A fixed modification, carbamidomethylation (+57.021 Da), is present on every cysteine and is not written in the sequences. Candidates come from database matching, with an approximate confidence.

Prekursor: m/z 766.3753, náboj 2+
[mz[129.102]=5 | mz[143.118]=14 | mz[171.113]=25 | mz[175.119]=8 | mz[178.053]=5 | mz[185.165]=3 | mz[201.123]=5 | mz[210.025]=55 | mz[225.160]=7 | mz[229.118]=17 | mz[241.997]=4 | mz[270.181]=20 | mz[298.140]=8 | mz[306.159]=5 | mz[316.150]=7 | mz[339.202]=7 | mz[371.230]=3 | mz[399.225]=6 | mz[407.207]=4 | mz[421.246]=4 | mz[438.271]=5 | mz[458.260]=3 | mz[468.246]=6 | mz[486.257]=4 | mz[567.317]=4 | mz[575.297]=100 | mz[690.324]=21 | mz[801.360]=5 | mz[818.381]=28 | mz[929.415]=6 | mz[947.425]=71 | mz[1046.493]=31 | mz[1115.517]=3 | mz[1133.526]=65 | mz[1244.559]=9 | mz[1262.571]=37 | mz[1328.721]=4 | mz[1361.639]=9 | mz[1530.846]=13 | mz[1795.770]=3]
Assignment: GIVESVEQDPATMR
Certainty: confident
Not ruled out: nothing close
Modified residues: none | Formula: C63H106N18O24S | Calculated monoisotopic mass: 1530.7348 Da | Mass error: +0.8 ppm | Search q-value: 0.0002 | Source protein: HAM1-like N-terminal domain-containing protein (ACA1_113500, L8H497) | Protein positions: 424-437 | Taxon: Acanthamoeba castellanii
Ions assigned: {"175.119": "y1", "306.159": "y2", "407.207": "y3", "575.297": "y5", "690.324": "y6", "818.381": "y7", "947.425": "y8", "1046.493": "y9", "1133.526": "y10", "1262.571": "y11", "1361.639": "y12", "171.113": "b2", "270.181": "b3", "399.225": "b4", "486.257": "b5", "801.360": "y7-NH3", "929.415": "y8-H2O", "1115.517": "y10-H2O", "1244.559": "y11-H2O", "468.246": "b5-H2O", "567.317": "b6-H2O", "143.118": "a2", "371.230": "a4", "458.260": "a5", "201.123": "VE-CO internal", "229.118": "VE internal", "298.140": "VES-H2O internal", "316.150": "VES internal"}

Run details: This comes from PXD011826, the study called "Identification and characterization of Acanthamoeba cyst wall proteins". Source species: Acanthamoeba castellanii str. Neff. Conditions of this sample: strain: Neff; material: purified mature cyst walls. The peptides come from proteins digested with trypsin.